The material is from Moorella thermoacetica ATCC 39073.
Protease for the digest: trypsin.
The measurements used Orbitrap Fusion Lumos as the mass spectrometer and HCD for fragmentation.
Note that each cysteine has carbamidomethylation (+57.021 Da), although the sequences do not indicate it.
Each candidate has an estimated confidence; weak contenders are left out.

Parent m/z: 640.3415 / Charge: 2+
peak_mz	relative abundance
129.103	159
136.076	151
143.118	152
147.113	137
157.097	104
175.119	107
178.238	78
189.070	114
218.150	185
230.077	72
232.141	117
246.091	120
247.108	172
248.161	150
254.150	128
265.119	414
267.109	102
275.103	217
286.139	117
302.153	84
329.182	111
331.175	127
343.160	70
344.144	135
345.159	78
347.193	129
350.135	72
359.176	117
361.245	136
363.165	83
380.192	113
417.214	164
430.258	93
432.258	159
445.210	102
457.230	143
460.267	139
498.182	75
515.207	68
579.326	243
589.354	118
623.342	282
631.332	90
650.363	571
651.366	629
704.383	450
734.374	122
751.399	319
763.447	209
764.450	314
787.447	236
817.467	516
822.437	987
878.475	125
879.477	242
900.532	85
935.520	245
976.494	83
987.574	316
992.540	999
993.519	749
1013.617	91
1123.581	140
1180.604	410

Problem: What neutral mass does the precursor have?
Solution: 1278.668 Da, the result of (m/z minus 1.00728) times 2.

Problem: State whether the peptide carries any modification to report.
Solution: Modifications to report: none.

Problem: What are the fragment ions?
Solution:
- 147.113: y1
- 218.150: y2
- 347.193: y3
- 623.342: y5
- 751.399: y6
- 822.437: y7
- 935.520: y8
- 992.540: y9
- 1123.581: y10
- 1180.604: y11
- 157.097: b2
- 345.159: b4
- 329.182: y3-H2O
- 734.374: y6-NH3
- 129.103: a2
- 631.332: precursor-H2O++
- 246.091: internal GMG
- 302.153: internal MGL
- 359.176: internal GMGL
- 363.165: internal AQY
- 136.076: immonium Y

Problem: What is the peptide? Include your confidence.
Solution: VGMGLAQYLEAK
Match confidence: confident
Probably co-isolated: DGINDIAFTVGR (2+), giving y1 175.119, y2 232.141, b3 286.139, y4 432.258, b5 515.207, y5 579.326, y6 650.363, y7 763.447, y8 878.475